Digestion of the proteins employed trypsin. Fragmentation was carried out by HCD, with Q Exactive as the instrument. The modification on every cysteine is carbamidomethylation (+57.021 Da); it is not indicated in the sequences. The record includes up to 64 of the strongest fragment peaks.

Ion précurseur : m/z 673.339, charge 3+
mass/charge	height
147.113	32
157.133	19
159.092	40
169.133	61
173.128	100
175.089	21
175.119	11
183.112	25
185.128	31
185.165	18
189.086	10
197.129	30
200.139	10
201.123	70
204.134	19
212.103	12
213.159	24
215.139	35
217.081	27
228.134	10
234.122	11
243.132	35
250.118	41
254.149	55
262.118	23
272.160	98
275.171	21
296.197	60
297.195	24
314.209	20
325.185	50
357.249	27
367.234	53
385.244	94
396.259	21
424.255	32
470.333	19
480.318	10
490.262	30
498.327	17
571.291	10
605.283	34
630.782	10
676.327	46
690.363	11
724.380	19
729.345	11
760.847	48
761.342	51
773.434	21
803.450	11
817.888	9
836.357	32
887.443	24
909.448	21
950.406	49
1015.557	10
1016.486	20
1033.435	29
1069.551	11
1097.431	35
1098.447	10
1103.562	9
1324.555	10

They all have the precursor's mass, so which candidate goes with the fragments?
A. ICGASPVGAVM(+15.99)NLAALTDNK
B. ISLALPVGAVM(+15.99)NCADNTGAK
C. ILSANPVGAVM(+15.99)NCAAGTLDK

(B)

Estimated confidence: secure, 99%
Ions assigned:
| m/z | ion |
|---|---|
| 147.113 | y1 |
| 157.133 | internal LA-CO |
| 169.133 | internal PV-CO |
| 173.128 | a2 |
| 183.112 | b2-H2O |
| 185.128 | internal LA |
| 197.129 | internal PV |
| 200.139 | y2-H2O |
| 201.123 | b2 |
| 228.134 | internal VGA |
| 254.149 | internal PVG |
| 272.160 | internal SLA |
| 275.171 | y3 |
| 296.197 | b3-H2O |
| 314.209 | b3 |
| 325.185 | internal PVGA |
| 357.249 | a4 |
| 367.234 | b4-H2O |
| 385.244 | b4 |
| 424.255 | internal PVGAV |
| 470.333 | a5 |
| 480.318 | b5-H2O |
| 490.262 | y5 |
| 498.327 | b5 |
| 571.291 | internal PVGAVM(+15.99) |
| 605.283 | y6 |
| 676.327 | y7 |
| 760.847 | y15^2 |
| 761.342 | y15^2 13C |
| 836.357 | y8 |
| 909.448 | y18^2 |
| 950.406 | y9 |
| 1033.435 | y10-CH4SO |
| 1097.431 | y10 |
| 1324.555 | y13 |